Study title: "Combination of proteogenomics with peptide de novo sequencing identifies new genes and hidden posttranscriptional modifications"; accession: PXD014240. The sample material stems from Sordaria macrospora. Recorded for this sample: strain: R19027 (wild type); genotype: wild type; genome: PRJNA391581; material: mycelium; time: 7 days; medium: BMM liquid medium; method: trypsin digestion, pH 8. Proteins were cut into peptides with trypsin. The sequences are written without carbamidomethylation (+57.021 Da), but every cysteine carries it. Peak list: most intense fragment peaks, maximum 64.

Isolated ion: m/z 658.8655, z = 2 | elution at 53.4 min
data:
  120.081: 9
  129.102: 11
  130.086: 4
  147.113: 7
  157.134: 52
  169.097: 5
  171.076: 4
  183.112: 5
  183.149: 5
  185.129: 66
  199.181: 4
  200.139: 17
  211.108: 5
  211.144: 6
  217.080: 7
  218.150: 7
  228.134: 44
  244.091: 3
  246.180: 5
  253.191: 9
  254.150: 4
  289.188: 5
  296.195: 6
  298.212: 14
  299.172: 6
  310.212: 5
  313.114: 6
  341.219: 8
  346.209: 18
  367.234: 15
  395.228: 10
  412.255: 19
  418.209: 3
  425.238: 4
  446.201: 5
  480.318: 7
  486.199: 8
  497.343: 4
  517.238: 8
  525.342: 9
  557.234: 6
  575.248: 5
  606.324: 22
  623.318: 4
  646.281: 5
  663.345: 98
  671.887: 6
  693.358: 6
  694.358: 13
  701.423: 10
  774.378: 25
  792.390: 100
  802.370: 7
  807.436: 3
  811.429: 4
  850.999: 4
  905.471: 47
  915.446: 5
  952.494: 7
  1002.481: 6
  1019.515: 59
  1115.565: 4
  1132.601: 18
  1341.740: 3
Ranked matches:
  ALLNIEGPYGAAK, 0.99
Modifications: none
Chemical formula: C60H97N15O18
Calculated monoisotopic mass: 1315.7136 Da
Precursor mass error: +2.2 ppm
Matched intensity: 74%
Bond coverage: 10 of 12
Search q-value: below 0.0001
Protein: FAD-binding FR-type domain-containing protein (SMACR_03719, A0A8S9A0X8)
Position in protein: 402-414
Peak identities: 129.10 = y1-H2O | 130.09 = y1-NH3 | 147.11 = y1 | 157.13 = a2 | 185.13 = b2 | 200.14 = y2-H2O | 218.15 = y2 | 228.13 = internal LN | 289.19 = y3 | 298.21 = b3 | 341.22 = internal LLN | 346.21 = y4 | 395.23 = b4-NH3 | 412.26 = b4 | 497.34 = a5 | 525.34 = b5 | 606.32 = y6 | 663.35 = y7 | 774.38 = y8-H2O | 792.39 = y8 | 905.47 = y9 | 1002.48 = y10-NH3 | 1019.52 = y10 | 1115.57 = y11-NH3 | 1132.60 = y11